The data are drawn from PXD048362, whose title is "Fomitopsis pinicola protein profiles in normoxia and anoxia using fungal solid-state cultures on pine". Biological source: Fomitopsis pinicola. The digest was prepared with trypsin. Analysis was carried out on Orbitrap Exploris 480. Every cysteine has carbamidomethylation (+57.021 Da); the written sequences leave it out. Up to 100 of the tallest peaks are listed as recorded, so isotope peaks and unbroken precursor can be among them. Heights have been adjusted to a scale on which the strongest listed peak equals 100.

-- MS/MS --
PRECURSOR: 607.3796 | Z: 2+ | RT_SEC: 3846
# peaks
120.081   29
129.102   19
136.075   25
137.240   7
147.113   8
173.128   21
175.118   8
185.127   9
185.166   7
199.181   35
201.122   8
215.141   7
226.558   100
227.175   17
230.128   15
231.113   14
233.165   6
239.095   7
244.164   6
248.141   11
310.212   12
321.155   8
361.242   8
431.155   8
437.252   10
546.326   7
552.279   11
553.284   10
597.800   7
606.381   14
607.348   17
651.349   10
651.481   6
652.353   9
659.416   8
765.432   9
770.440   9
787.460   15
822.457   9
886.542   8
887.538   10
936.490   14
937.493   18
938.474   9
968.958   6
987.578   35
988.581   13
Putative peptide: LITVQLANTLK
Estimated confidence: 99%
Modified residues: none; Monoisotopic mass: 1212.7442 Da; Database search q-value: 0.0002; Residues the ladder does not order: A7-N8, T9-L10
Ions assigned: 129.102 y1-H2O, 147.113 y1, 199.181 a2, 227.175 b2, 310.212 b3-H2O, 361.242 y3, 546.326 y5, 659.416 y6, 770.440 y7-NH3, 787.460 y7, 886.542 y8, 987.578 y9, 988.581 y9 iso1